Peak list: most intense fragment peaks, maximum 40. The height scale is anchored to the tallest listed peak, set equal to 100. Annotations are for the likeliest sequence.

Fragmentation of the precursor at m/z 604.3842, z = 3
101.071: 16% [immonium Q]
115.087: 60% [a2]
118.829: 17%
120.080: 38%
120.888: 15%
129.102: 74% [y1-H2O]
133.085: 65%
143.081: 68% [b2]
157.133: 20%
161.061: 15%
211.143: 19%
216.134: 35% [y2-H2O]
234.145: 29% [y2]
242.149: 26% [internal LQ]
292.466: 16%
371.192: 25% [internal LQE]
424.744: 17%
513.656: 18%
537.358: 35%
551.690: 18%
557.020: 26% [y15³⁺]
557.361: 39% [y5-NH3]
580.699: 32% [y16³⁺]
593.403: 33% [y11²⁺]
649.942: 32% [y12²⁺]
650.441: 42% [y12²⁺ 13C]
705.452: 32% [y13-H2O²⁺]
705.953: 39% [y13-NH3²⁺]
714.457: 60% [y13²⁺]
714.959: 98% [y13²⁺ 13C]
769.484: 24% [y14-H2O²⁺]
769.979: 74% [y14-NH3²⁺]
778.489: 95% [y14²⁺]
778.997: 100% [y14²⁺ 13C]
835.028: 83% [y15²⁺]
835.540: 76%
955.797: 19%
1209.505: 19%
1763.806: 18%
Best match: AALQELLSKGLIKLVSK (confidence 90%)
PTMs: none
Chemical formula: C83H151N21O23
Precursor mass error: +0.9 ppm
Explained intensity: 73%
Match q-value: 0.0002
Protein's organism: Homo sapiens
Neutral mass: 1810.131 Da
Order not shown by the fragments: L7-V15, S16-K17

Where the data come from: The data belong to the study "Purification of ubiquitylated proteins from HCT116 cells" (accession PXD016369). This sample is of Homo sapiens origin. The sample: strain: HCT116; material: cells; health: colon carcinoma; treatment: untreated; dose: 0 M; time: 0 min; extract: di-Gly peptide enrichment of TUBE-captured ubiquitylated proteins. The proteins were cleaved with trypsin. Data acquired on Q Exactive.